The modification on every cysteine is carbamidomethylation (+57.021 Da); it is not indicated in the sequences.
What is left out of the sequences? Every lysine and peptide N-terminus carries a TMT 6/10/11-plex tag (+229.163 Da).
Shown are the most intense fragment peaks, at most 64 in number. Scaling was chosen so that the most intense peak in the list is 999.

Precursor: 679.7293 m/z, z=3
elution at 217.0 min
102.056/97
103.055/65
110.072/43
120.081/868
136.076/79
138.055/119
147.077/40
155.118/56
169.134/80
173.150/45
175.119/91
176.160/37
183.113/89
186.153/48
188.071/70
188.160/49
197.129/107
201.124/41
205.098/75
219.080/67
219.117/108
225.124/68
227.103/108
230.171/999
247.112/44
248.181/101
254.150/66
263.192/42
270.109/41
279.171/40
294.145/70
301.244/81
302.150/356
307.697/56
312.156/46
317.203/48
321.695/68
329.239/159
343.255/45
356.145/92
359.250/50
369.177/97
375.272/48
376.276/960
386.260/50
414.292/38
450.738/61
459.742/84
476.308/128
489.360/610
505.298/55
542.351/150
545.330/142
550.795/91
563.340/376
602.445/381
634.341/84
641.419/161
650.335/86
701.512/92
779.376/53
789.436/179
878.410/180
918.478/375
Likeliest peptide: VFSPEEISAM(ox)VLIK - 0.99
Calculated monoisotopic mass: 2036.1633 Da
Precursor mass error: +1.3 ppm
Share of listed intensity explained: 65%
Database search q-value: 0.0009
Measured neutral mass: 2036.166 Da
Residues the ladder does not order: P4-E5, I7-M10
Fragment ions:
102.056/97 (imm E)
103.055/65 (n/a)
110.072/43 (n/a)
120.081/868 (imm F)
136.076/79 (n/a)
138.055/119 (n/a)
147.077/40 (n/a)
155.118/56 (n/a)
169.134/80 (n/a)
173.150/45 (n/a)
175.119/91 (n/a)
176.160/37 (n/a)
183.113/89 (internal IS-H2O)
186.153/48 (n/a)
188.071/70 (n/a)
188.160/49 (n/a)
197.129/107 (n/a)
201.124/41 (internal IS)
205.098/75 (n/a)
219.080/67 (internal AM(ox))
219.117/108 (internal M(ox)V-CO)
225.124/68 (n/a)
227.103/108 (internal PE)
230.171/999 (intact tag)
247.112/44 (internal M(ox)V)
248.181/101 (n/a)
254.150/66 (n/a)
263.192/42 (n/a)
270.109/41 (n/a)
279.171/40 (n/a)
294.145/70 (n/a)
301.244/81 (a1)
302.150/356 (n/a)
307.697/56 (n/a)
312.156/46 (n/a)
317.203/48 (n/a)
321.695/68 (n/a)
329.239/159 (b1)
343.255/45 (n/a)
356.145/92 (internal PEE)
359.250/50 (y1-NH3)
369.177/97 (n/a)
375.272/48 (n/a)
376.276/960 (y1)
386.260/50 (n/a)
414.292/38 (n/a)
450.738/61 (n/a)
459.742/84 (n/a)
476.308/128 (b2)
489.360/610 (y2)
505.298/55 (n/a)
542.351/150 (n/a)
545.330/142 (b3-H2O)
550.795/91 (n/a)
563.340/376 (b3)
602.445/381 (y3)
634.341/84 (n/a)
641.419/161 (n/a)
650.335/86 (n/a)
701.512/92 (y4)
779.376/53 (n/a)
789.436/179 (b5)
878.410/180 (n/a)
918.478/375 (b6)

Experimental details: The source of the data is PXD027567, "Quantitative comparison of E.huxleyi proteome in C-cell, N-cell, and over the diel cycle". The sample derives from Emiliania huxleyi. Digestion: trypsin. Data were collected with HCD fragmentation on Q Exactive HF.